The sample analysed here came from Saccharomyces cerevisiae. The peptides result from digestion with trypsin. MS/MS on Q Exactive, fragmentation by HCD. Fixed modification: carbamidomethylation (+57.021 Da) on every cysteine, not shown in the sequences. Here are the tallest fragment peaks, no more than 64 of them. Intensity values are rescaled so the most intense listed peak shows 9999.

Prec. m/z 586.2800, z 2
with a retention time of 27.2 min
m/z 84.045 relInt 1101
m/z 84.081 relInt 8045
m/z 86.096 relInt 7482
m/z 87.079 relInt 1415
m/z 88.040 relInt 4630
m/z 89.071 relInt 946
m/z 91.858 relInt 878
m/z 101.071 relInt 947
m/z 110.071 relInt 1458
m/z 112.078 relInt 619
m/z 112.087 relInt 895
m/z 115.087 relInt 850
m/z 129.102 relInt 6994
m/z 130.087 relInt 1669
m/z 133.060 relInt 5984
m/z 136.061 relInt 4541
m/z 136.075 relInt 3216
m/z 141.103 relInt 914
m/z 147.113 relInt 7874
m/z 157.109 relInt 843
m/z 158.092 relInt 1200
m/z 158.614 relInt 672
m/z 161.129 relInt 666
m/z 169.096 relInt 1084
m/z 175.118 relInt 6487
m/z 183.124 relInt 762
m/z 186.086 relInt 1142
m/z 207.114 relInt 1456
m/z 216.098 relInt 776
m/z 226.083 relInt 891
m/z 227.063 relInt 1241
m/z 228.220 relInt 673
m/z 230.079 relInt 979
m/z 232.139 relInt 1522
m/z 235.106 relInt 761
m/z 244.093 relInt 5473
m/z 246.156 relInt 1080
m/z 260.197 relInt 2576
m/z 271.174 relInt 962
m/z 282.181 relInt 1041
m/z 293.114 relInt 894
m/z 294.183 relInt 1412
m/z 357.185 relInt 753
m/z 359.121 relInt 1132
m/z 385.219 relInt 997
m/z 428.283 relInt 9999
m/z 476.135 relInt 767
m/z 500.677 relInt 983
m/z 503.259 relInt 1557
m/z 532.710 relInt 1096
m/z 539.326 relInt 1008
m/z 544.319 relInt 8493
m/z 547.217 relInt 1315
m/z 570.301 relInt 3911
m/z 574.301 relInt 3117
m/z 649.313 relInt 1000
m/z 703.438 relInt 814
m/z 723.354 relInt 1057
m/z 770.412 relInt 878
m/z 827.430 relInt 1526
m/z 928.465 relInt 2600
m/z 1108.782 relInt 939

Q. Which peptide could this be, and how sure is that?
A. {"DQDQEQPALK": 0.98}

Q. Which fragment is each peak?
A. 84.045 = immonium E-H2O; 84.081 = immonium K-NH3; 86.096 = immonium L/I; 88.040 = a1; 101.071 = immonium Q; 129.102 = y1-H2O; 130.087 = y1-NH3; 147.113 = y1; 216.098 = a2; 226.083 = b2-H2O; 227.063 = b2-NH3; 244.093 = b2; 260.197 = y2; 282.181 = internal PAL; 359.121 = b3; 428.283 = y4; 539.326 = y5-NH3; 928.465 = y8

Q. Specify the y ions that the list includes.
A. y1, y2, y4 and y8.

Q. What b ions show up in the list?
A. b2 and b3.